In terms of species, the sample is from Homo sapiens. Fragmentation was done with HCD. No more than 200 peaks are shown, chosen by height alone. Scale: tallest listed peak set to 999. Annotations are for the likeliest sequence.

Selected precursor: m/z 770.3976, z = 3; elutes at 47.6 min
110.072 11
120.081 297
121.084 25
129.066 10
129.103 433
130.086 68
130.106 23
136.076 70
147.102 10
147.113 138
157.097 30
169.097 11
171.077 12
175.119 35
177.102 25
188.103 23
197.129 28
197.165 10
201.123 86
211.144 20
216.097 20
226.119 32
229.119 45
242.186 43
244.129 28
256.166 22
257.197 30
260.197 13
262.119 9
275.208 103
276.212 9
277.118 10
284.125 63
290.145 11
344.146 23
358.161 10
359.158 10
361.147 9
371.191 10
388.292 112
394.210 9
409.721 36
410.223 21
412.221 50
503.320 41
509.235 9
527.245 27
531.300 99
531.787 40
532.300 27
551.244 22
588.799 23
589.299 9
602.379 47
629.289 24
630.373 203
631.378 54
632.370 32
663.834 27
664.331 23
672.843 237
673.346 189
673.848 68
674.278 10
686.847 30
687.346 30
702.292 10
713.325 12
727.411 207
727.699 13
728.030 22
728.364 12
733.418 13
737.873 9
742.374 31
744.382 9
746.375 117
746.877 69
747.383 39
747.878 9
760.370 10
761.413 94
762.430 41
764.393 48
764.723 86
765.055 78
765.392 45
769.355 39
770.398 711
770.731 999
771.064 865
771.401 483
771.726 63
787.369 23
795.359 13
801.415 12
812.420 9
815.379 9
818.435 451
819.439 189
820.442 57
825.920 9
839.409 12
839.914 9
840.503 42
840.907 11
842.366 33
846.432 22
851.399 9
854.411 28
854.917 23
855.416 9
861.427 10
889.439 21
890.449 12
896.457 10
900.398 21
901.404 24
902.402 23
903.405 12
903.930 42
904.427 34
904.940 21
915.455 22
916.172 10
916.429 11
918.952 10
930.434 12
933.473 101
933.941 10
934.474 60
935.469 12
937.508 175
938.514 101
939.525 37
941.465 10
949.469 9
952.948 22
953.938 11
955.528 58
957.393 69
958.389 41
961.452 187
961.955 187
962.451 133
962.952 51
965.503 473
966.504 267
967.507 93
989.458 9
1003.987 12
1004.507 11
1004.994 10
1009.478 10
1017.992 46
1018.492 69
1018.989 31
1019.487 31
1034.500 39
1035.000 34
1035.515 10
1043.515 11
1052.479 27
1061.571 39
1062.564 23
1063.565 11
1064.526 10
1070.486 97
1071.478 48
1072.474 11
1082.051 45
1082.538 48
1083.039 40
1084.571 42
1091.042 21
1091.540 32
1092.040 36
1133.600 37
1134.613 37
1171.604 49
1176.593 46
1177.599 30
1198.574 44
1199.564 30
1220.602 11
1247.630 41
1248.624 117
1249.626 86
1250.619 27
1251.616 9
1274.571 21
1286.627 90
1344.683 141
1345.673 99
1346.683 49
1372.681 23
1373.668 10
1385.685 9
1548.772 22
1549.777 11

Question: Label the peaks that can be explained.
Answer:
| m/z | ion |
|---|---|
| 120.081 | imm F |
| 121.084 | imm F isotope |
| 129.103 | y1-H2O |
| 130.086 | y1-NH3 |
| 130.106 | y1-H2O isotope |
| 147.113 | y1 |
| 169.097 | int(PA) |
| 201.123 | int(DI-CO) |
| 229.119 | int(DI) |
| 242.186 | int(IK) |
| 244.129 | int(DK) |
| 257.197 | y2-H2O |
| 262.119 | int(FN) |
| 275.208 | y2 |
| 276.212 | y2 isotope |
| 284.125 | int(PAD) |
| 358.161 | int(EDI) |
| 359.158 | int(DKD) |
| 388.292 | y3 |
| 409.721 | b7 2+ |
| 410.223 | b7 2+ isotope |
| 412.221 | int(PADK) |
| 503.320 | y4 |
| 527.245 | int(PADKD) |
| 531.300 | b4 |
| 531.787 | b9 2+ |
| 532.300 | b4 isotope |
| 588.799 | y9 2+ |
| 589.299 | y9 2+ isotope |
| 602.379 | a5 |
| 630.373 | b5 |
| 631.378 | b5 isotope |
| 663.834 | y11-H2O 2+ |
| 664.331 | y11-H2O 2+ isotope |
| 672.843 | y11 2+ |
| 673.346 | y11 2+ isotope |
| 673.848 | y11 2+ 2nd isotope |
| 713.325 | int(PADKDW) |
| 733.418 | a6 |
| 744.382 | b6-NH3 |
| 746.375 | b13 2+ |
| 746.877 | b13 2+ isotope |
| 747.383 | b13 2+ 2nd isotope |
| 747.878 | b13 2+ 3rd isotope |
| 761.413 | b6 |
| 764.393 | precursor-H2O 3+ |
| 764.723 | precursor-NH3 3+ |
| 765.055 | precursor-NH3 3+ isotope |
| 765.392 | precursor-NH3 3+ 2nd isotope |
| 770.398 | precursor 3+ |
| 770.731 | precursor 3+ isotope |
| 771.064 | precursor 3+ 2nd isotope |
| 771.401 | precursor 3+ 3rd isotope |
| 801.415 | b7-NH3 |
| 818.435 | b7 |
| 819.439 | b7 isotope |
| 820.442 | b7 2nd isotope |
| 839.409 | b14 2+ |
| 839.914 | b14 2+ isotope |
| 903.930 | b15 2+ |
| 904.427 | b15 2+ isotope |
| 915.455 | y7-H2O |
| 933.473 | y7 |
| 934.474 | y7 isotope |
| 935.469 | y7 2nd isotope |
| 937.508 | a8 |
| 938.514 | a8 isotope |
| 939.525 | a8 2nd isotope |
| 961.452 | b16 2+ |
| 961.955 | b16 2+ isotope |
| 962.451 | b16 2+ 2nd isotope |
| 962.952 | b16 2+ 3rd isotope |
| 965.503 | b8 |
| 966.504 | b8 isotope |
| 967.507 | b8 2nd isotope |
| 1009.478 | b17-NH3 2+ |
| 1017.992 | b17 2+ |
| 1018.492 | b17 2+ isotope |
| 1018.989 | b17 2+ 2nd isotope |
| 1019.487 | b17 2+ 3rd isotope |
| 1061.571 | y8 |
| 1133.600 | b10 |
| 1134.613 | b10 isotope |
| 1176.593 | y9 |
| 1177.599 | y9 isotope |
| 1247.630 | y10 |
| 1248.624 | b11 |
| 1249.626 | b11 isotope |
| 1250.619 | b11 2nd isotope |
| 1251.616 | b11 3rd isotope |
| 1344.683 | y11 |
| 1548.772 | y13 |
| 1549.777 | y13 isotope |

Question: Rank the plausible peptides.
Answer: {"RIFNVMGFPADKDWEDIKK": 0.99}